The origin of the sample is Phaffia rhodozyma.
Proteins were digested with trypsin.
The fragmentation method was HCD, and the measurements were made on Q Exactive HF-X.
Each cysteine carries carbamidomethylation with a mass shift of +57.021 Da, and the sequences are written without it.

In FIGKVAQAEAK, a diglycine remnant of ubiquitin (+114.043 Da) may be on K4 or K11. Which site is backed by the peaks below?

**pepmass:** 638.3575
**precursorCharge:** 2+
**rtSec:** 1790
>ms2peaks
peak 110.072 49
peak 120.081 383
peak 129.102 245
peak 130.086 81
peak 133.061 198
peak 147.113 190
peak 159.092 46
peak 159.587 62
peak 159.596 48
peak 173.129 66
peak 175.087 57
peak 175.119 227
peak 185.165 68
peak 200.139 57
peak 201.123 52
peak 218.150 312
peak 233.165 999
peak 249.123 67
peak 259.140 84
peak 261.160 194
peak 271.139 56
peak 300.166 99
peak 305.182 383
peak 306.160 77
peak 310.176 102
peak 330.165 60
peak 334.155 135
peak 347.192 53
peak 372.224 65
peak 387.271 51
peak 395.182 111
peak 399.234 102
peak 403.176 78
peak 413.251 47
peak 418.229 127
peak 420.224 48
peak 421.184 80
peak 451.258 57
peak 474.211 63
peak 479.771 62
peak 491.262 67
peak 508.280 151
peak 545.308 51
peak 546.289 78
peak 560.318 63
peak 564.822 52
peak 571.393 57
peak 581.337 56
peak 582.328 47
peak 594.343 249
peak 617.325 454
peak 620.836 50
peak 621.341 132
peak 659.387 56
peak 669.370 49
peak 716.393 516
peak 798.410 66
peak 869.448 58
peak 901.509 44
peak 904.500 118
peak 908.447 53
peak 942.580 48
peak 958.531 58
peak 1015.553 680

Placement on K4 fits y2 at 218.150, y6 at 617.325 and y7 at 716.393; placement on K11 does not. The modification is placed on K4, which gives FIGK[GG]VAQAEAK.

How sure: secure
Annotation:
  147.113 y1
  218.150 y2
  347.192 y3
  418.229 y4
  546.289 y5
  617.325 y6
  716.393 y7
  958.531 y8
  479.771 y8 2+
  1015.553 y9
  508.280 y9 2+
  564.822 y10 2+
  261.160 b2
  560.318 b4
  659.387 b5
  129.102 y1-H2O
  130.086 y1-NH3
  200.139 y2-H2O
  201.123 y2-NH3
  330.165 y3-NH3
  233.165 a2
  271.139 int(AQA)
  300.166 int(GK[GG])
  399.234 int(GK[GG]V)
  413.251 int(IGK[GG])
  120.081 imm. F